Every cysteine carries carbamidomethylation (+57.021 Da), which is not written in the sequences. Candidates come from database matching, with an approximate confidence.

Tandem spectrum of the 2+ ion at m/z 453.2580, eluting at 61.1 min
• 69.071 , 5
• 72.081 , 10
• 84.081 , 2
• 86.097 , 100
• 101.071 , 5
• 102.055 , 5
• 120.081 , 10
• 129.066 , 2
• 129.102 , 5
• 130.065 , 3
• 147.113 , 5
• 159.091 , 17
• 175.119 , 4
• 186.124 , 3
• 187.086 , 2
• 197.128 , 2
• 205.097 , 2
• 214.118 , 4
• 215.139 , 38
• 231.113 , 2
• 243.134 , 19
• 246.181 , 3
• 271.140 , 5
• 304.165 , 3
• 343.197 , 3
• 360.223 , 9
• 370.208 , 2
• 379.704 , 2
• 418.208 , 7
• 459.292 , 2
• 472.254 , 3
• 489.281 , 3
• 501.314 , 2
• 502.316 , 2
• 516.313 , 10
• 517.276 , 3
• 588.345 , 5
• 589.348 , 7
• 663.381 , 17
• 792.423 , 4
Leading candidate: IEFGVNVK
Posterior probability: 99%
Modified residues: none | Molecular formula: C42H68N10O12 | Matched intensity: 80% | Source protein: PurE domain-containing protein (paics, A0A8C4F1X2) | Location: 792-799 | Residues the ladder does not order: none
Peak assignments: 147.113 [y1], 246.181 [y2], 360.223 [y3], 459.292 [y4], 516.313 [y5], 663.381 [y6], 792.423 [y7], 243.134 [b2], 129.102 [y1-H2O], 343.197 [y3-NH3], 215.139 [a2], 186.124 [VN-CO internal], 205.097 [FG internal], 214.118 [VN internal], 271.140 [GVN internal], 304.165 [FGV internal], 370.208 [GVNV internal], 418.208 [FGVN internal], 72.081 [immonium V], 84.081 [immonium K-NH3], 86.097 [immonium L/I], 102.055 [immonium E], 120.081 [immonium F]

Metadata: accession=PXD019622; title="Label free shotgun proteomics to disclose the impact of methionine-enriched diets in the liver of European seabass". Sample species: Dicentrarchus labrax. Sample details: material: liver; time: 85 days of feeding. Proteolytic enzyme: trypsin. Mass spectrometer: Q Exactive.